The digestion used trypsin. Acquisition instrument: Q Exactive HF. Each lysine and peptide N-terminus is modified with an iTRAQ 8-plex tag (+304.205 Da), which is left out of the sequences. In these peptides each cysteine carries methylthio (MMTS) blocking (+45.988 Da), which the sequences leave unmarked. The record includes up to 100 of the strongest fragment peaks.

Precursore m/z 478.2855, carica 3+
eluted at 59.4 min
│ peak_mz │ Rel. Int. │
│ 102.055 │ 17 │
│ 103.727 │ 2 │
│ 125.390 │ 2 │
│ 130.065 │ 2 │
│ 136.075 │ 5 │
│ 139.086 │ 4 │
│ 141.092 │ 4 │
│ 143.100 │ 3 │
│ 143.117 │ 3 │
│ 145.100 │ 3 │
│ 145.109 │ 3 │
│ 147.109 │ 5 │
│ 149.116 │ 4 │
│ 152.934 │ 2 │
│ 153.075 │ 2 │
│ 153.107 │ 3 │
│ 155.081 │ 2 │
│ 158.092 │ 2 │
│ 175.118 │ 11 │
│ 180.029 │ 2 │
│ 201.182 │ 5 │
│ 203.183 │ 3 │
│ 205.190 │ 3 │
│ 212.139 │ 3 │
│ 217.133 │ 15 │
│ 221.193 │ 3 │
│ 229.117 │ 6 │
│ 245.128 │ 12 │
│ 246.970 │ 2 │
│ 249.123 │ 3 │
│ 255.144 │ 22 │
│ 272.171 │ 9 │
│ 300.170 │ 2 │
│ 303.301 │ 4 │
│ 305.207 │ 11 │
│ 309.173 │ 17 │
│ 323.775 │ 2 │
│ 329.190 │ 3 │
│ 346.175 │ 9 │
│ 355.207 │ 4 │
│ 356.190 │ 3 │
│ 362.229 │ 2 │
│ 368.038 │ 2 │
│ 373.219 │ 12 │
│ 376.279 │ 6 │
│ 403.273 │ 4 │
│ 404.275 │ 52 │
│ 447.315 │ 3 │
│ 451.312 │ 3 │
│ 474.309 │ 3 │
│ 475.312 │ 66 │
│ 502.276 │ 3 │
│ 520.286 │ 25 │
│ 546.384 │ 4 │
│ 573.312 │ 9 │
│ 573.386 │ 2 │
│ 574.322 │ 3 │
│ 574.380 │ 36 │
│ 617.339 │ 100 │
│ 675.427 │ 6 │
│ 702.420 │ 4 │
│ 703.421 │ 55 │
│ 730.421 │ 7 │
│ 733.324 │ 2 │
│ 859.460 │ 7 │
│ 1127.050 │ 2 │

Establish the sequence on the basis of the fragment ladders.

At charge 3+, a precursor m/z of 478.2855 gives a neutral mass of 1431.835 Da.

y ions in order from the C-terminus, measured from water plus a proton (19.018):
y1 175.118: +156.100 = R
y2 272.171: +97.053 = P
y3 373.219: +101.048 = T
y4 520.286: +147.067 = F
y5 617.339: +97.053 = P
y6 730.421: +113.082 = L/I
y7 859.460: +129.039 = E
Delta (MH+ - last y): 573.38 = a gap that may be L/I + R, after taking off the terminal +304.21 (this step gives no order)

Beginning at a proton (1.007), read the b ions from the N-terminus:
b1 404.275: +403.268 = V with the terminal +304.21
b2 475.312: +71.037 = A
b3 574.380: +99.068 = V
b4 703.421: +129.041 = E

The match is the peptide VAVEIPFTPR. Its calculated mass is 1431.839 Da. Caveat: nothing in these steps tells L from I.

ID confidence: 0.99
Peak assignments: imm E at 102.055 | y1-NH3+ at 158.092 | y1+ at 175.118 | int PF-CO at 217.133 | int VE at 229.117 | int PF at 245.128 | int FT at 249.123 | y2-NH3+ at 255.144 | y2+ at 272.171 | y5-H2O++ at 300.170 | y5++ at 309.173 | int PFT at 346.175 | y3-H2O+ at 355.207 | y3-NH3+ at 356.190 | y3+ at 373.219 | a1+ at 376.279 | b1+ at 404.275 | a2+ at 447.315 | b2+ at 475.312 | y4-H2O+ at 502.276 | y4+ at 520.286 | a3+ at 546.384 | b3+ at 574.380 | y5+ at 617.339 | a4+ at 675.427 | b4+ at 703.421 | y6+ at 730.421 | y7+ at 859.460